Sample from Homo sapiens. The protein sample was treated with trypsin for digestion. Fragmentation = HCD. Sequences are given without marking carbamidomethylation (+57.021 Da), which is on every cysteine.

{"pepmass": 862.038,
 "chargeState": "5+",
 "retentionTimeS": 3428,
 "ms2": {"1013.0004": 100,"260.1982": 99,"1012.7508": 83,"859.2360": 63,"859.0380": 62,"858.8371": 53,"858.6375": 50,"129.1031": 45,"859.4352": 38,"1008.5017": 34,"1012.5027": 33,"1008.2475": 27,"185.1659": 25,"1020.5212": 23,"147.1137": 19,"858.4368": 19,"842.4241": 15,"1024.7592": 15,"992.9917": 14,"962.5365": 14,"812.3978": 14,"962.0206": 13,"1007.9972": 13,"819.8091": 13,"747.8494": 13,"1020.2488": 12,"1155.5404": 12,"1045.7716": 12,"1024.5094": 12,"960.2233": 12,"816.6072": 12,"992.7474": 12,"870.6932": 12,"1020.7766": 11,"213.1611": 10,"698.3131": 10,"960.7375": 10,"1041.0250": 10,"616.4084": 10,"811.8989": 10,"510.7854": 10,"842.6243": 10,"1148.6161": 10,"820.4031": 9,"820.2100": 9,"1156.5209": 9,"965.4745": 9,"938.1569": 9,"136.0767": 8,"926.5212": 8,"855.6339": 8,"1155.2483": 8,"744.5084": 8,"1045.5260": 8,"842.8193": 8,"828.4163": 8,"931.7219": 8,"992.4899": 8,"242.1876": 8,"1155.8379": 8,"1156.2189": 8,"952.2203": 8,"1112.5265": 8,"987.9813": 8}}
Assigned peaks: 147.1137 y1 +K, 260.1982 y2 +L, 616.4084 y5 +IKD, 744.5084 y6 +K, 926.5212 y15^2, 962.0206 y16^2 +A, 938.1569 y24^3, 213.1611 b2 +VL, 828.4163 b7, 965.4745 b8 +H, 698.3131 b11^2 +WDE, 747.8494 b12^2 +V, 811.8989 b13^2 +K, 1112.5265 b28^3, 129.1031 y1-18, 242.1876 y2-18, 185.1659 a2, 858.4368 precursor-18^5, 858.6375 precursor-17^5, 136.0767 imm. Y, 812.3978 b13^2 M+1, 858.8371 precursor-17^5 M+1, 859.0380 precursor-17^5 M+2, 859.2360 precursor-17^5 M+3
Interpretation: VLQEDKDHWDEVKEEMTSALATMRVDYDQVKIKDLK
P(correct): 90%
Mods: none; Formula: C187H301N49O63S2; Theoretical neutral mass: 4305.1297 Da; Matched intensity: 46%; Cleavages seen: 13 of 35; Organism: Homo sapiens; Order not fixed by the main ion series: V1-L2, Q3-D7, W9-E11, E14-L20, T22-D28, Q29-V30, I32-D34